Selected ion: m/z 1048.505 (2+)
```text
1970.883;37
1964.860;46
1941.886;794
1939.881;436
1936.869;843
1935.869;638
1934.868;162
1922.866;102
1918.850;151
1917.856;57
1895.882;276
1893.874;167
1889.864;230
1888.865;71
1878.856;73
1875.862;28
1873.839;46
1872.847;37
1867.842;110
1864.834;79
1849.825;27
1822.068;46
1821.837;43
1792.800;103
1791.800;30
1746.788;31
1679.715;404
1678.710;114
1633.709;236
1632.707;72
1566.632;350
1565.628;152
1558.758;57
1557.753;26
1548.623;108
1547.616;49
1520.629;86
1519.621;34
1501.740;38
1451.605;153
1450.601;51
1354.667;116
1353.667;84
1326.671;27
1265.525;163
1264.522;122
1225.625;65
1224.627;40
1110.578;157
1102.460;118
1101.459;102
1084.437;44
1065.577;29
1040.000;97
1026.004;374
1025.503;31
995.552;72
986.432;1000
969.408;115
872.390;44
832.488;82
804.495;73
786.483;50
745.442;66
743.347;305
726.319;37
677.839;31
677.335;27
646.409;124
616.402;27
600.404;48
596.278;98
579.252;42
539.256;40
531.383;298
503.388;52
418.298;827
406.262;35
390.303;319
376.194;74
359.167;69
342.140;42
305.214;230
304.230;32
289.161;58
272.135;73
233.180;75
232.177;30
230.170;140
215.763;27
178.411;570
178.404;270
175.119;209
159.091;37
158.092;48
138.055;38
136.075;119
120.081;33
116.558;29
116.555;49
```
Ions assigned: imm. F 120.081; imm. Y 136.075; y1-NH3 158.092; imm. W 159.091; y1 175.119; y2-NH3 272.135; y2 289.161; whole tag 305.214; y3-NH3 359.167; y3 376.194; a1 390.303; b1 418.298; a2 503.388; b2 531.383; y4 539.256; y5-NH3 579.252; y5 596.278; b3 646.409; y6-NH3 726.319; y6 743.347; a4 804.495; b4 832.488; y7 872.390; y8-NH3 969.408; y8 986.432; b5 995.552; precursor-NH3++ 1040.000; y9-NH3 1084.437; y9 1101.459; y9 M+1 1102.460; b6 1110.578; b7 1224.627; y10 1264.522; y10 M+1 1265.525; b8 1353.667; b8 M+1 1354.667; y11 1450.601; y12-H2O 1547.616; b10 1557.753; y12 1565.628; y13 1678.710
Match: (tmtpro)-LIS(fo)WYDNEFGYSNR
Match probability: 90%
Formula: C90[13C]7H135N21[15N]2O29 | Theoretical neutral mass: 2094.9972 Da | Intensity explained: 42% | Bonds covered: 13 of 13 | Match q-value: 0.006 | Protein match: Glyceraldehyde-3-phosphate dehydrogenase (GAPDH, P04406) | Residues the ladder does not order: none

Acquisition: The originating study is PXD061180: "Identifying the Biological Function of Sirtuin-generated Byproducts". The sample was taken from Homo sapiens. Sample conditions: strain: HCT116; material: cell lysate; extract: soluble fraction after 48-58 °C heat gradient; multiplexed treatments: water control, O-acetyl-ADP-ribose, ADP-ribose, nicotinamide, NAD, AMP (1 mM each). Digest: trypsin. Spectra were acquired by HCD fragmentation; the instrument was Orbitrap Fusion Lumos.